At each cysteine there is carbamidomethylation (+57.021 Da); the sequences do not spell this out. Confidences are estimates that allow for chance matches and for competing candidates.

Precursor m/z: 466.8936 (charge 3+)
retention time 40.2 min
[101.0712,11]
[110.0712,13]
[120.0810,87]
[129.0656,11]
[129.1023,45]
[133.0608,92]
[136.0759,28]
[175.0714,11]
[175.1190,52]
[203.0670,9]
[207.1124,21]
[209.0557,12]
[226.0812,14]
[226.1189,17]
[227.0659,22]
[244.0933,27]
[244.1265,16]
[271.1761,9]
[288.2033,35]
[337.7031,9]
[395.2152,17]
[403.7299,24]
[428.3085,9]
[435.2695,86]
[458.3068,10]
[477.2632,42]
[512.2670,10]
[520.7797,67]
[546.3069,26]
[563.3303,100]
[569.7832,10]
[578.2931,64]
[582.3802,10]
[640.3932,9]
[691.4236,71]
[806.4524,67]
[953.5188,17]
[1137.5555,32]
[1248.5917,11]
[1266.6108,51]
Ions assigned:
immonium Q: 101.07
immonium F: 120.08
int DS-CO: 175.07
y1: 175.12
int DS: 203.07
b2-H2O: 226.08
b2-NH3: 227.07
b2: 244.09
y2-NH3: 271.18
y2: 288.20
y5-NH3²⁺: 337.70
y6-NH3²⁺: 395.22
y6²⁺: 403.73
y3: 435.27
y7²⁺: 477.26
y8-NH3²⁺: 512.27
y8²⁺: 520.78
y4-NH3: 546.31
y4: 563.33
y9-NH3²⁺: 569.78
y9²⁺: 578.29
y5: 691.42
y6: 806.45
y7: 953.52
y10-NH3: 1266.61
Peptide candidates:
* DQDSFDKQFLR - 0.99
Monoisotopic mass: 1397.6575 Da
Error: +1.0 ppm
Share of listed intensity explained: 74%
Cleavages seen: 9 of 10
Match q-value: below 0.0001
From protein: Phosphoribosylaminoimidazole-succinocarboxamide synthase (SMACR_02892, A0A8S8ZIL8)
Location: 250-260
Species: Sordaria macrospora
Order not shown by the fragments: D1-Q2

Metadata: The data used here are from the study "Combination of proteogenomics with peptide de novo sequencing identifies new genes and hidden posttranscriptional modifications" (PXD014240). The origin of the sample is Sordaria macrospora. Conditions of this sample: strain: R19027 (wild type); genotype: wild type; genome: PRJNA391581; material: mycelium; time: 7 days; medium: BMM liquid medium; method: trypsin digestion, pH 8. Protease used: trypsin.